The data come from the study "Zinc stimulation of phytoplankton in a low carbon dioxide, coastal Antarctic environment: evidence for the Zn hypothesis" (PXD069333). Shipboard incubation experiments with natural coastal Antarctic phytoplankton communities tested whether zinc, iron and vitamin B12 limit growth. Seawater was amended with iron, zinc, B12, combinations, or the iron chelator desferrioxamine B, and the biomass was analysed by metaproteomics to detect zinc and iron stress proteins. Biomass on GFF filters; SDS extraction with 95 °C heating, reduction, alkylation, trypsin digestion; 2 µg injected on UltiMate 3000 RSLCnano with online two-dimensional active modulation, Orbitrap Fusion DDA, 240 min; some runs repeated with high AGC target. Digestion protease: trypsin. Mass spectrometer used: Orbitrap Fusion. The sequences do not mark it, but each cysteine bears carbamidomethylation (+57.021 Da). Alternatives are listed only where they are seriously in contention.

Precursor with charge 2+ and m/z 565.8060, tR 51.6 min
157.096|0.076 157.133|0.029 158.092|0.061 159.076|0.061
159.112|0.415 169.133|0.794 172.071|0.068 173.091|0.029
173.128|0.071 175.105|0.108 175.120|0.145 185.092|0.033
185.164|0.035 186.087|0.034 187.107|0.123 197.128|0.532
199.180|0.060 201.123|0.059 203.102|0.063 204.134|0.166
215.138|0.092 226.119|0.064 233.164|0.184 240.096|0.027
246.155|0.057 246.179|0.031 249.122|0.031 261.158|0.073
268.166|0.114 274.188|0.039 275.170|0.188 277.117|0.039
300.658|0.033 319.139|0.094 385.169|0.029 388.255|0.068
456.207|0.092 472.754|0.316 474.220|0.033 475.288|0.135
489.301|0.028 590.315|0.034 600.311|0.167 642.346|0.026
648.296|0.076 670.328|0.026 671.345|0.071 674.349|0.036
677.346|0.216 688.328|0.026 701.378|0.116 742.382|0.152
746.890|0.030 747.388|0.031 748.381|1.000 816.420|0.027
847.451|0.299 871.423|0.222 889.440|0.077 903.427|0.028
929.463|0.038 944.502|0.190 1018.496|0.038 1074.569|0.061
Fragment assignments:
  204.134 y(2)
  275.170 y(3)
  388.255 y(4)
  475.288 y(5)
  590.315 y(6)
  677.346 y(7)
  748.381 y(8)
  847.451 y(9)
  944.502 y(10)
  472.754 y(10)^2+
  187.107 b(2)
  159.112 a(2)
  159.076 internal AS
  169.133 internal VP-CO
  173.128 internal SL-CO
  197.128 internal VP
  201.123 internal SL
  268.166 internal PVA
Best match: SVPVASDSLAGK (prob. 99%)
Modifications: none | Elemental formula: C48H83N13O18 | Monoisotopic mass: 1129.5979 Da | Share of listed intensity explained: 62% | Cleavages seen: 9 of 11 | Residues whose order the peaks leave open: S1-V2, G11-K12